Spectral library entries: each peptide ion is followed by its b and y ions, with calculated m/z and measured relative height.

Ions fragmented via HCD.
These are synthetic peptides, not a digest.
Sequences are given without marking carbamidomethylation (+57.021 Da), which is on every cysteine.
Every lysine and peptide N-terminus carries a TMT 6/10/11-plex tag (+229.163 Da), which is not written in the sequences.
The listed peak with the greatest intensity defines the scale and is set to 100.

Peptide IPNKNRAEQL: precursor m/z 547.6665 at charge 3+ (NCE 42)
132.102	8	y1+
260.160	3	y2+
343.254	100	b1+
456.308	22	b4++
513.329	15	b5++
544.325	3	y7++
554.350	3	b3+
601.346	2	y8++
616.341	3	y5+
649.873	100	y9++
691.419	3	b8++
730.384	3	y6+
1201.685	2	y8+
1298.738	6	y9+

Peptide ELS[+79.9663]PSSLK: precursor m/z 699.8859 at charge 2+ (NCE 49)
359.213	100	b1+
376.276	36	y1+
472.297	21	b2+
489.360	10	y2+
576.392	10	y3+
663.424	6	y4+
760.477	9	y5+

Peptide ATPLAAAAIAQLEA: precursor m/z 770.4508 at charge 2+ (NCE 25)
332.182	19	y3+
402.255	4	b2+
460.240	15	y4+
531.277	11	y5+
612.392	4	b4+
644.361	4	y6+
683.429	11	b5+
754.466	22	b6+
825.503	33	b7+
896.540	100	b8+
1009.624	81	b9+
1080.661	52	b10+
1208.720	22	b11+

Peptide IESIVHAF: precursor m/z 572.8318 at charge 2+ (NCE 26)
166.086	2	y1+
237.123	4	y2+
343.254	1	b1+
374.182	18	y3+
454.774	100	b6++
472.297	2	b2+
473.251	2	y4+
490.292	63	b7++
559.329	3	b3+
672.413	21	b4+
771.481	97	b5+
908.540	6	b6+

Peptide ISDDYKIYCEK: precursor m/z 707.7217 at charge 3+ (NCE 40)
343.254	38	b1+
376.276	44	y1+
430.286	14	b2+
505.318	26	y2+
545.313	55	b3+
590.834	44	b6++
647.376	13	b7++
649.881	7	y6++
660.340	100	b4+
665.349	53	y3+
728.908	7	b8++
731.412	39	y7++
788.926	12	y8++
823.404	19	b5+
828.412	73	y4+
889.955	17	y10++
941.496	35	y5+
1180.661	7	b6+

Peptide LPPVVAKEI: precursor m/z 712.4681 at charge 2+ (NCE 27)
343.254	100	b1+
440.307	4	b2+
492.818	2	y7++
541.345	96	y8++
582.399	4	b7++
618.402	1	y3+
636.428	2	b4+
646.921	11	b8++
689.440	3	y4+
735.497	1	b5+
788.508	3	y5+
984.629	5	y7+
1081.682	76	y8+

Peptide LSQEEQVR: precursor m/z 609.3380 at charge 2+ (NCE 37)
175.119	100	y1+
274.187	9	y2+
343.254	44	b1+
402.246	27	y3+
430.286	18	b2+
531.289	33	y4+
558.345	33	b3+
660.331	5	y5+
687.387	58	b4+
816.430	60	b5+
875.422	73	y7+
944.489	58	b6+
1043.557	24	b7+

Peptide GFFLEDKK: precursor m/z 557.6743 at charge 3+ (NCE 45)
287.192	74	b1+
367.270	55	y2++
376.276	66	y1+
424.784	10	y3++
434.260	90	b2+
489.305	9	y4++
545.847	9	y5++
581.328	100	b3+
619.381	13	y6++
692.916	4	y7++
694.413	49	b4+
733.534	13	y2+
823.455	41	b5+
848.561	8	y3+
938.482	83	b6+
977.603	11	y4+
1090.687	10	y5+

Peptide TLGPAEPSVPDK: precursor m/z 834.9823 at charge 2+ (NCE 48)
331.218	100	b1+
376.276	74	y1+
444.302	34	b2+
491.303	6	y2+
501.323	35	b3+
588.355	39	y3+
598.376	4	b4+
669.413	13	b5+
687.424	3	y4+
774.456	1	y5+
798.456	10	b6+
871.509	4	y6+
895.509	2	b7+
982.541	2	b8+

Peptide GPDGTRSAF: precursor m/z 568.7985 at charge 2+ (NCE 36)
166.086	29	y1+
237.123	10	y2+
287.192	27	b1+
324.155	2	y3+
384.244	2	b2+
407.224	40	b6++
425.706	2	y8++
450.740	15	b7++
480.257	5	y4+
486.259	16	b8++
499.271	100	b3+
556.293	18	b4+
581.304	2	y5+
638.326	97	y6+
657.341	14	b5+
753.353	3	y7+
850.405	11	y8+

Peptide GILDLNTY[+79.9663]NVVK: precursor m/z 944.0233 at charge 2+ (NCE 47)
287.192	85	b1+
376.276	53	y1+
400.276	60	b2+
475.344	21	y2+
513.360	23	b3+
574.413	6	y3+
628.387	100	b4+
688.456	4	y4+
741.471	11	b5+
855.514	12	b6+
956.561	4	b7+
1313.634	1	b9+

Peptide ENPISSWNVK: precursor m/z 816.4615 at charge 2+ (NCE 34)
359.213	73	b1+
376.276	80	y1+
473.256	100	b2+
475.344	31	y2+
570.308	24	b3+
580.337	3	y8++
589.387	34	y3+
637.359	3	y9++
683.393	35	b4+
770.425	23	b5+
775.466	24	y4+
857.457	18	b6+
862.498	21	y5+
949.530	39	y6+
1043.536	6	b7+
1062.615	5	y7+
1157.579	14	b8+
1159.667	31	y8+
1256.647	10	b9+
1273.710	11	y9+

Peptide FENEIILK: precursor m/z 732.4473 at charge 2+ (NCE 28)
376.276	100	y1+
377.239	45	b1+
489.360	71	y2+
506.281	57	b2+
602.444	63	y3+
620.324	17	b3+
715.528	45	y4+
749.367	67	b4+
844.570	15	y5+
862.451	53	b5+
958.613	32	y6+
975.535	39	b6+
1087.656	22	y7+
1088.619	38	b7+